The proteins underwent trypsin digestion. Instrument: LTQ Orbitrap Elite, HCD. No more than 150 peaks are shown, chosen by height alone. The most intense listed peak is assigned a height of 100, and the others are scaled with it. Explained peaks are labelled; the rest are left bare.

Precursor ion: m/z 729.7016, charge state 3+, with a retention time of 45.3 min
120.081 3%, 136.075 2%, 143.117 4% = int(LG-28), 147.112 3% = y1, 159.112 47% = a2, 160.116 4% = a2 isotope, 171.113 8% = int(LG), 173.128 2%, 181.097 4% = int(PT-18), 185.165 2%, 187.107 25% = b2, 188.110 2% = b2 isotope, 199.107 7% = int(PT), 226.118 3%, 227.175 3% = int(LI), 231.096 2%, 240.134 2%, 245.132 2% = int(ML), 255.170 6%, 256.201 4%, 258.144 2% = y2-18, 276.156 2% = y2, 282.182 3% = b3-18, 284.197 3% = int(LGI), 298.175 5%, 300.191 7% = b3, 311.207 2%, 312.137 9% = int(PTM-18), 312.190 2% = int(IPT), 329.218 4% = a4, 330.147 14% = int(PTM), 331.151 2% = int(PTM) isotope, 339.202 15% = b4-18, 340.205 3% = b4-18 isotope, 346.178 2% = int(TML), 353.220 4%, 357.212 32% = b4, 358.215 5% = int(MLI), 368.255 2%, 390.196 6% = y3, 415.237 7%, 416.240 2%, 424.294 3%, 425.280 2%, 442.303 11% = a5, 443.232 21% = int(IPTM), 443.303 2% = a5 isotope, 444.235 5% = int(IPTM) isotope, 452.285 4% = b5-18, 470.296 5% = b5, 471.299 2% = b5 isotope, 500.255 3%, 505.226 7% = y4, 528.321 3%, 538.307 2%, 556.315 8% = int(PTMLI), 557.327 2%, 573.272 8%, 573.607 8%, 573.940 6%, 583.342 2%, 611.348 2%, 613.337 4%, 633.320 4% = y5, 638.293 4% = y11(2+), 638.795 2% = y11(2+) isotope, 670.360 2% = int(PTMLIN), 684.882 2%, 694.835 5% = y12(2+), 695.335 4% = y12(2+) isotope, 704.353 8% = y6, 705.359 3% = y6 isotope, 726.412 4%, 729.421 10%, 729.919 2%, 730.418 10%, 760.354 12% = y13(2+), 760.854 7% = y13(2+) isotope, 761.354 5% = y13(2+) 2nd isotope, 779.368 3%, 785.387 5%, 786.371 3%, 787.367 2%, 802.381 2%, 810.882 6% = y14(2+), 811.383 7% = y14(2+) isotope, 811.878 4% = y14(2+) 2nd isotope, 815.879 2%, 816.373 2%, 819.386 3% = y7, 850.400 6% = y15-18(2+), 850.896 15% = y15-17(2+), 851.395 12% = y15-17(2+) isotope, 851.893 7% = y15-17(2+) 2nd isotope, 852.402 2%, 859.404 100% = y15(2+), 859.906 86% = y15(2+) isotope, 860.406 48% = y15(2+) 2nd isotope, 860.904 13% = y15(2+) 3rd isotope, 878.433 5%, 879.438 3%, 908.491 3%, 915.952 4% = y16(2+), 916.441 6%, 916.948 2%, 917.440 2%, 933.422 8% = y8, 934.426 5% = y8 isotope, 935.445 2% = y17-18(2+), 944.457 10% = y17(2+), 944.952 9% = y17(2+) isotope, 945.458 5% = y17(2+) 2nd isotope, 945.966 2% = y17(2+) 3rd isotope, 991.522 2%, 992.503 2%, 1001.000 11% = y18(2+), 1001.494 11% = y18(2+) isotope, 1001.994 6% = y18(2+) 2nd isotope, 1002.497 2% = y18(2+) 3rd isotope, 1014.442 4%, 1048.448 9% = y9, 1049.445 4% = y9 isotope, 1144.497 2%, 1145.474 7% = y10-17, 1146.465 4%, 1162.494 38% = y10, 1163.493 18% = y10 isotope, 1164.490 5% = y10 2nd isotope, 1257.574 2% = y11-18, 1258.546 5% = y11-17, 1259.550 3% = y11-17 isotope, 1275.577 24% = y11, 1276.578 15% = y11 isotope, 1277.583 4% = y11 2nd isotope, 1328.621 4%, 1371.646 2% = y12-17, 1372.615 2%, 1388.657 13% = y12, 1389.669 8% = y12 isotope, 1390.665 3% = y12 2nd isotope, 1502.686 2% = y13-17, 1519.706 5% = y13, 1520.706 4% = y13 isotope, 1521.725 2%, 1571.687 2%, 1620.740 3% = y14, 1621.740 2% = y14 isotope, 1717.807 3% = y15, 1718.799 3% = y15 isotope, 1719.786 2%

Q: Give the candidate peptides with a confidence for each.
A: SVLGIPTMLINDNDAKDNEK, 0.99